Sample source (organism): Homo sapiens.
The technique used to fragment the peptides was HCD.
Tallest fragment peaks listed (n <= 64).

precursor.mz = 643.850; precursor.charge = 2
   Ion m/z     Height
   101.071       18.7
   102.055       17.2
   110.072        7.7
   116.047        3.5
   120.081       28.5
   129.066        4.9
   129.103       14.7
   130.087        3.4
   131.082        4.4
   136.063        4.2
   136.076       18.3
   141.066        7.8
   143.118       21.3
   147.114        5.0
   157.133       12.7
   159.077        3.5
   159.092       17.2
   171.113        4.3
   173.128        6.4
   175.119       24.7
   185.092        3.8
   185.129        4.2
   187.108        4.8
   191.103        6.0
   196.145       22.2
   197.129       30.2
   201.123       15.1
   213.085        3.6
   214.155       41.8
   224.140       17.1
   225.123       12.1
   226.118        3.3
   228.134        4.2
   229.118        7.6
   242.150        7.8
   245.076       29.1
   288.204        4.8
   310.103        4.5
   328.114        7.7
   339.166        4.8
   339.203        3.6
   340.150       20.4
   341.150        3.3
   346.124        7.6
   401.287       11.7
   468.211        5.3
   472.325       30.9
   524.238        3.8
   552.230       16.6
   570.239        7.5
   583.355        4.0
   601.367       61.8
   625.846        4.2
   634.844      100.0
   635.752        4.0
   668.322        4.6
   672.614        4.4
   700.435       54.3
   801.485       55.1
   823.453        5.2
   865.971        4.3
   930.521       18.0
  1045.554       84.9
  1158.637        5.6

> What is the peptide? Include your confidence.
QLDETVEALLR (very strong)

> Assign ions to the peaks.
y1+ 175.119, y2+ 288.204, y3+ 401.287, y4+ 472.325, y5+ 601.367, y6+ 700.435, y7+ 801.485, y8+ 930.521, y9+ 1045.554, y10+ 1158.637, b2+ 242.150, y5-H2O+ 583.355, b2-H2O+ 224.140, b2-NH3+ 225.123, b3-H2O+ 339.166, b3-NH3+ 340.150, b4-H2O+ 468.211, b5-NH3+ 570.239, b6-H2O+ 668.322, a1+ 101.071, a2+ 214.155, precursor-H2O++ 634.844, internal AL-CO 157.133, internal TV-CO 173.128, internal AL 185.129, internal TV 201.123, internal LD 229.118, internal DE 245.076, internal DET-H2O 328.114, internal DET 346.124, imm. E 102.055

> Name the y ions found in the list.
y1, y2, y3, y4, y5, y6, y7, y8, y9 and y10.

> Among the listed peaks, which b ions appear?
b2.

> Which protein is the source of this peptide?
E3 ubiquitin-protein ligase BRE1B (RNF40, O75150), residues 100 to 110.

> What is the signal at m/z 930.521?
m/z: 930.521 | Ion: y8+ | Description: the last 8 residues (ETVEALLR), charge 1+